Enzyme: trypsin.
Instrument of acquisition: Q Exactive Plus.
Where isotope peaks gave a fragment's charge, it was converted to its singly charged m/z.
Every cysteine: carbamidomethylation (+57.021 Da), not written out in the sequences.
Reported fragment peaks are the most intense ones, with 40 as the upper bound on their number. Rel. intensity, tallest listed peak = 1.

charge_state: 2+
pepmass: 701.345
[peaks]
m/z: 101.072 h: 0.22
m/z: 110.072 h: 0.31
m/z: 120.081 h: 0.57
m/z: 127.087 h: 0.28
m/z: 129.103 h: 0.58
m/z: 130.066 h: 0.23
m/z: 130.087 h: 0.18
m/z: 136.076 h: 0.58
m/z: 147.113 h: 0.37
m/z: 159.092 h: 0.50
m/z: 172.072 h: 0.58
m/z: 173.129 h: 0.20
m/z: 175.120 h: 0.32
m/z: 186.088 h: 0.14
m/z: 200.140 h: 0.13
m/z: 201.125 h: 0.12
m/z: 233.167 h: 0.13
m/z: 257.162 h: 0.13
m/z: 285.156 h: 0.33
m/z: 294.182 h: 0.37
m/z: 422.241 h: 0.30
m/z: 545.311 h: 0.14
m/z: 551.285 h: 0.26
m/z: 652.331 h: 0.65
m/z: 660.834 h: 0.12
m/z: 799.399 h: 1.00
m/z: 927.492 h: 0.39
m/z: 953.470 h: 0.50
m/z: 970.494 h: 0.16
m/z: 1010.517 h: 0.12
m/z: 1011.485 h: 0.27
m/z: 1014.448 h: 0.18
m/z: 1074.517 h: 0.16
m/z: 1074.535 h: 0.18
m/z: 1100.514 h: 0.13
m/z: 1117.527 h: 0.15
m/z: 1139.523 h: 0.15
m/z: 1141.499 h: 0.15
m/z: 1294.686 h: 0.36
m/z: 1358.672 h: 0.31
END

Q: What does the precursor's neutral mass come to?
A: Subtract 1.00728 from the m/z and multiply the result by 2: 1400.675 Da.

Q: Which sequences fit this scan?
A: {"GNIM[+15.9949]K[+43.0058]FTEGAFK": 0.90}

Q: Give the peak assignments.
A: 120.08 (F immonium) | 129.10 (y(1)-H2O) | 130.09 (y(1)-NH3) | 147.11 (y(1)) | 172.07 (b(2)) | 257.16 (a(3)) | 285.16 (b(3)) | 294.18 (y(2)) | 422.24 (y(4)) | 551.29 (y(5)) | 652.33 (y(6)) | 799.40 (y(7)) | 953.47 (y(8)-NH3) | 970.49 (y(8)) | 1100.51 (y(9)-NH3) | 1117.53 (y(9))

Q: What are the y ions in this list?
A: y1, y2, y4, y5, y6, y7, y8 and y9.